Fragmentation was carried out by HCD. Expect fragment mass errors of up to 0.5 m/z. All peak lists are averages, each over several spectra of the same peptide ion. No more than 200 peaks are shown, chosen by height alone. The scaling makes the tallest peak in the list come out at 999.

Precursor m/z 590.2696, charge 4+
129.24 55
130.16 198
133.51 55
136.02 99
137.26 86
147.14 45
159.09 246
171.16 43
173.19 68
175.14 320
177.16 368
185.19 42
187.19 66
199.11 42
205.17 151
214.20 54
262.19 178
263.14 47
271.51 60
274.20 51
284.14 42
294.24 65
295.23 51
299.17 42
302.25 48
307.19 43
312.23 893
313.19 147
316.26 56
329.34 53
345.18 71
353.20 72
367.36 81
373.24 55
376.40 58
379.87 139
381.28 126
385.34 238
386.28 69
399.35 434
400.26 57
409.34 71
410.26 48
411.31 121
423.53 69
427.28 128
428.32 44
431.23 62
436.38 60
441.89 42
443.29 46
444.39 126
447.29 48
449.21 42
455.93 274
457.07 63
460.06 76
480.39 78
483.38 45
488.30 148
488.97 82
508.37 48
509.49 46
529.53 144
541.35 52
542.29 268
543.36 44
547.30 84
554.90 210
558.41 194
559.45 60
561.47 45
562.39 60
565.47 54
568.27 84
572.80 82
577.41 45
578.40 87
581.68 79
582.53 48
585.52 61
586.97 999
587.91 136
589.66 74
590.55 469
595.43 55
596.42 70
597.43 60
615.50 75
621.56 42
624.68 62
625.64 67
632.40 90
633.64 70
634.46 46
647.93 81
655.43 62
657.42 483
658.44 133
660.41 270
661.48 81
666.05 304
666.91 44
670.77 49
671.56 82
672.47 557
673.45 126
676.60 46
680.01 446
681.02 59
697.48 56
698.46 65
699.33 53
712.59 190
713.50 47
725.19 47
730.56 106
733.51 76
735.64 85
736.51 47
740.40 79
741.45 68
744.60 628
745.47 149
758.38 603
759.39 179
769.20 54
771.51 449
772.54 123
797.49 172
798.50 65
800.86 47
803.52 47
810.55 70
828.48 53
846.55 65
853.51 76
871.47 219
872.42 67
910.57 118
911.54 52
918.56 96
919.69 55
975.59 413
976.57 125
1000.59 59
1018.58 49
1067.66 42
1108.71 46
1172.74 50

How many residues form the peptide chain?
Length: 18 residues.

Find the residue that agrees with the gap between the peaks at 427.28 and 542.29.
Spacing 115.01 -> aspartate (D), residue mass 115.03.

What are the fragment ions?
{"175.14": "y1", "312.23": "y2", "427.28": "y3", "542.29": "y4", "657.42": "y5", "758.38": "y6", "379.87": "y6(2+)", "871.47": "y7", "1000.59": "y8", "547.30": "b4", "660.41": "b5", "797.49": "b6", "399.35": "b6(2+)", "910.57": "b7", "455.93": "b7(2+)", "529.53": "b8(2+)", "586.97": "b9(2+)", "680.01": "b10(2+)", "744.60": "b11(2+)", "568.27": "b13(3+)", "294.24": "y2-18", "740.40": "y6-18", "735.64": "b11-18(2+)", "632.40": "a5", "159.09": "immonium W", "428.32": "y3 iso1", "543.36": "y4 iso1", "658.44": "y5 iso1", "661.48": "b5 iso1", "759.39": "y6 iso1", "798.50": "b6 iso1", "872.42": "y7 iso1", "911.54": "b7 iso1"}

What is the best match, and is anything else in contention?
M(ox)RENLHIFDWELTDDDHR, confident, 99%

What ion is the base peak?
The signal at m/z 586.97 is annotated b9(2+): the first 9 residues (MRENLHIFD), charge 2+.

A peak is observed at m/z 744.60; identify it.
Peak at m/z 744.60, assigned b11(2+): the first 11 residues (MRENLHIFDWE), charge 2+.

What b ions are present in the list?
b4, b5, b6, b7, b8, b9, b10, b11 and b13.